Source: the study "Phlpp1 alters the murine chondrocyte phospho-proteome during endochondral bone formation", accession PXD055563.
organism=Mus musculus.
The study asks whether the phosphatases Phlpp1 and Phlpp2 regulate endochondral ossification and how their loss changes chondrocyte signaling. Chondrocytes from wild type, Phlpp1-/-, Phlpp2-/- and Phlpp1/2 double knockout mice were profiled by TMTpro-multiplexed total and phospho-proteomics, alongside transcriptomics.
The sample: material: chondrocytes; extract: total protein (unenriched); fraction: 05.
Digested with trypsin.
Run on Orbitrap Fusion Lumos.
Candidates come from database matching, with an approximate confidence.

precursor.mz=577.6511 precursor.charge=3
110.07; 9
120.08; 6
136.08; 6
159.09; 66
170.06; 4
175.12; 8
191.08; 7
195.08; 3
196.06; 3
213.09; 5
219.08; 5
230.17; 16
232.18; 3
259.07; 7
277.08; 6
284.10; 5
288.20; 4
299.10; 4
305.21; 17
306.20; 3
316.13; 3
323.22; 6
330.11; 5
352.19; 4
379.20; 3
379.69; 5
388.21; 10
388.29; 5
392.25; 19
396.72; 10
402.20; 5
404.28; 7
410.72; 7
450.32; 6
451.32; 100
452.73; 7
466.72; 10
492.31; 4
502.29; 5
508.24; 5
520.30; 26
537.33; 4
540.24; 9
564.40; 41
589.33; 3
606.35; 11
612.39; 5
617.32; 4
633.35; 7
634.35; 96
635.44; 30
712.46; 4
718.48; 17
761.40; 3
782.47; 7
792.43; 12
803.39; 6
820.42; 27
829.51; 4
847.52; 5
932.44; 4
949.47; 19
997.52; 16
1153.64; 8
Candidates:
1. (+304.21)-SQNWEM(+15.99)AIK(+304.21) (near certain)
Elemental formula: C64[13C]14H125N15[15N]4O22S
Calculated monoisotopic mass: 1729.9318 Da
Precursor mass error: -0.2 ppm
Share of listed intensity explained: 69%
Source protein: Peptidyl-prolyl cis-trans isomerase D (Ppid, Q9CR16)
Residues: 236-244
Neutral mass: 1729.931 Da
Order taken from the database: none
Fragment ions: 159.09 [Imm-W], 191.08 [int(M(+15.99)A-CO)], 219.08 [int(M(+15.99)A)], 259.07 [int(EM(+15.99)-H2O)], 277.08 [int(EM(+15.99))], 305.21 [whole tag], 316.13 [int(WE)], 392.25 [b1+], 451.32 [y1+], 492.31 [a2+], 502.29 [b2-H2O+], 520.30 [b2+], 564.40 [y2+], 606.35 [a3+], 617.32 [b3-NH3+], 634.35 [b3+], 635.44 [y3+], 718.48 [y4-CH4SO+], 782.47 [y4+], 792.43 [a4+], 820.42 [b4+], 847.52 [y5-CH4SO+], 932.44 [b5-NH3+], 949.47 [b5+]